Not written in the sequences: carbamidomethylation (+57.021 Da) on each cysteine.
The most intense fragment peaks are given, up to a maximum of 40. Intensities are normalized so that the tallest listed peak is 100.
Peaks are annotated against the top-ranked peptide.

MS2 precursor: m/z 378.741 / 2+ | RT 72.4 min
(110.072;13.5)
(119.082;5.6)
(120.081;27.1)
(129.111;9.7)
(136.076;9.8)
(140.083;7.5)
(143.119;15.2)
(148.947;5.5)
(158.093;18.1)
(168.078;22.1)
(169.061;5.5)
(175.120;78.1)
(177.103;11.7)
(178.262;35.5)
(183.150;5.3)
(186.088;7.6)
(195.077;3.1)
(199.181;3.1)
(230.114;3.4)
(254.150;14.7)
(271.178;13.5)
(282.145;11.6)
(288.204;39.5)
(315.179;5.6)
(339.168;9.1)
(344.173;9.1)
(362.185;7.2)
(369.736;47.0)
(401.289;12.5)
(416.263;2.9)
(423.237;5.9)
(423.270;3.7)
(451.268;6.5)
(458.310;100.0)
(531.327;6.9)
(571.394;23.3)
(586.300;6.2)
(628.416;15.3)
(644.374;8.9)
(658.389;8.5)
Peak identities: 158.09: a2, 168.08: b2-H2O, 169.06: b2-NH3, 175.12: y1, 186.09: b2, 271.18: a3, 282.15: b3-NH3, 288.20: y2, 339.17: b4-NH3, 369.74: prec-H2O^2, 401.29: y3, 451.27: b5-H2O, 458.31: y4, 571.39: y5, 628.42: y6
Best match: QGIGILR (confidence 99%)
PTMs: none
Chemical formula: C33H61N11O9
Backbone bonds with an ion: 6 of 6
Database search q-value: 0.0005
Protein: Hypothetical conserved protein (RHE_CH00007, Q2KE95)
Position in protein: 51-57
Taxon: Rhizobium etli

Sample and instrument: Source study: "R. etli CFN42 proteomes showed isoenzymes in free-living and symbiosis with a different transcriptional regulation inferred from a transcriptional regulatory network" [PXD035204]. The analysed material came from Rhizobium etli CFN 42. Conditions of this sample: strain: CFN42; material: bacteroids from root nodules; setting: symbiosis with Phaseolus vulgaris; time: 18 days post-inoculation. Peptides were generated by digestion with trypsin. Instrument and fragmentation method: LTQ, HCD.